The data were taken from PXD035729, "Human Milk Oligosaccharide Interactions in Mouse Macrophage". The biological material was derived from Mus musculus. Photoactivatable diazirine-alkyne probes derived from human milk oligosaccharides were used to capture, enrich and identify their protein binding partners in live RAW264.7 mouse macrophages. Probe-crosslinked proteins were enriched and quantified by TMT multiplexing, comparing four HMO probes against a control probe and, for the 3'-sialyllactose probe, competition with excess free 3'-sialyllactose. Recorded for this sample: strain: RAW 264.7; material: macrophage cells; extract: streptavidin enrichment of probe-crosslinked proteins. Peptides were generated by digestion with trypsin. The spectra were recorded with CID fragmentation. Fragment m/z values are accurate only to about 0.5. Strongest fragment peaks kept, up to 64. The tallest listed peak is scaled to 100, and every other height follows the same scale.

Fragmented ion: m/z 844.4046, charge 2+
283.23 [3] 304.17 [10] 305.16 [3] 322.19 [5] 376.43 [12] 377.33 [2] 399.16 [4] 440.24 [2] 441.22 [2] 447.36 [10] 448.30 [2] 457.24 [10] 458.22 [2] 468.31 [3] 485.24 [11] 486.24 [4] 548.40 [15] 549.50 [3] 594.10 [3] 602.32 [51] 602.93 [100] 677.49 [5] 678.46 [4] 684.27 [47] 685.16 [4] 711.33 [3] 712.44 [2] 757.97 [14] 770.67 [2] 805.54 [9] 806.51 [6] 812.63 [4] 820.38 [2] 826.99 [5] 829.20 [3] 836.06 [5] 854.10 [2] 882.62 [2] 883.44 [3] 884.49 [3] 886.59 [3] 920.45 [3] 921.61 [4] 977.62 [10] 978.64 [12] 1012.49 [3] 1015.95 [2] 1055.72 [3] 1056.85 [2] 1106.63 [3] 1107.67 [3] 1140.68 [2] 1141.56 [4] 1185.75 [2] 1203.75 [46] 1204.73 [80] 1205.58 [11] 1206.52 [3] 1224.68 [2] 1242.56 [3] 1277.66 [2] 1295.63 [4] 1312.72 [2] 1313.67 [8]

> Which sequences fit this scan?
SSFYPEGDQETAK(tmt)
Confidence: almost certain

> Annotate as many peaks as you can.
602.32 [y9^2], 684.27 [y10^2], 1203.75 [y9], 548.40 [y3], 376.43 [y1], 485.24 [b4], 304.17 [b3-H2O], 447.36 [y2], 977.62 [y7], 457.24 [a4], 805.54 [y5], 677.49 [y4], 322.19 [b3], 486.24 [b4 M+1], 1295.63 [b12-NH3], 549.50 [y3 M+1], 711.33 [b6], 883.44 [b8], 1106.63 [y8], 1312.72 [b12], 377.33 [y1 M+1], 1185.75 [y9-H2O], 448.30 [y2 M+1], 712.44 [b6 M+1]

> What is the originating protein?
Bcl-2-associated transcription factor 1 (Bclaf1, Q8K019), residues 318 to 330.

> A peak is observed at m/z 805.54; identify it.
That's y5 at m/z 805.54, in other words the last 5 residues (QETAK), charge 1+.

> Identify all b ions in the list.
b3, b4, b6, b8 and b12.